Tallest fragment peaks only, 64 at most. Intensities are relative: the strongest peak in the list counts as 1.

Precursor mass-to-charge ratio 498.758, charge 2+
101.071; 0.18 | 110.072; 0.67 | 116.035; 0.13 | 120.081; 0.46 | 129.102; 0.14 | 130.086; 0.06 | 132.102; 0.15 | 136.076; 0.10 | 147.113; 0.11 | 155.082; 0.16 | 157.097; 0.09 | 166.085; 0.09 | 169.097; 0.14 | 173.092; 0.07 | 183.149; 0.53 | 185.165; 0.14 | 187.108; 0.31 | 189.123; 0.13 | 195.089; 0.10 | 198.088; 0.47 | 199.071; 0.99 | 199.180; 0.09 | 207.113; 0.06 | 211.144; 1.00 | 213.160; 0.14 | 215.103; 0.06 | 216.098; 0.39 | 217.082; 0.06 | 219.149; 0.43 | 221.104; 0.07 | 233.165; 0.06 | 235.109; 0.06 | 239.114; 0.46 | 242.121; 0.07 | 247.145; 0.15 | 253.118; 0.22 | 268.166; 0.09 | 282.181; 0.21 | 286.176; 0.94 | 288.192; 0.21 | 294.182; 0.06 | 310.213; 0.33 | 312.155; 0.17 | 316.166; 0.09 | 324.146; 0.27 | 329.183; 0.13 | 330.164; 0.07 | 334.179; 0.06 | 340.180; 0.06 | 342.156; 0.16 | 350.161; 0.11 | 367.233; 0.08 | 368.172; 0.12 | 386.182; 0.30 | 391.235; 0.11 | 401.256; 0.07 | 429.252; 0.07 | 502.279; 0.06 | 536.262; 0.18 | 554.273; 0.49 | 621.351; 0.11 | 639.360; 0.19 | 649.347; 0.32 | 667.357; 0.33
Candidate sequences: {"DVMYVLEK": "fairly high, 90%"}
Modified residues: none
Molecular formula: C45H73N9O14S
Matched intensity: 6%
Bonds covered: 2 of 7
Protein match: Polyphosphatase (PPX1, P38698)
Residues: 87-94
Species: Saccharomyces cerevisiae
Measured neutral mass: 995.501 Da
Residues whose order the peaks leave open: D1-V2, M3-E7
Annotation:
ion	m/z
y(1)	147.11
b(2)	215.10
y(1)-18	129.10
y(1)-17	130.09
a(2)	187.11
immonium Y	136.08

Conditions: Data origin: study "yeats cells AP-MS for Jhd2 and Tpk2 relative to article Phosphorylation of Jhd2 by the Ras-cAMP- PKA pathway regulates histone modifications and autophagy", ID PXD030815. The sample was taken from Saccharomyces cerevisiae. Sample details: material: affinity-purified protein complexes from cell lysate; medium: YPD rich medium; time: grown to OD600 1.0; extract: anti-FLAG or IgG bead affinity purification, on-bead trypsin digest. Cleavage enzyme: trypsin. Acquisition details: instrument Q Exactive HF, fragmentation HCD.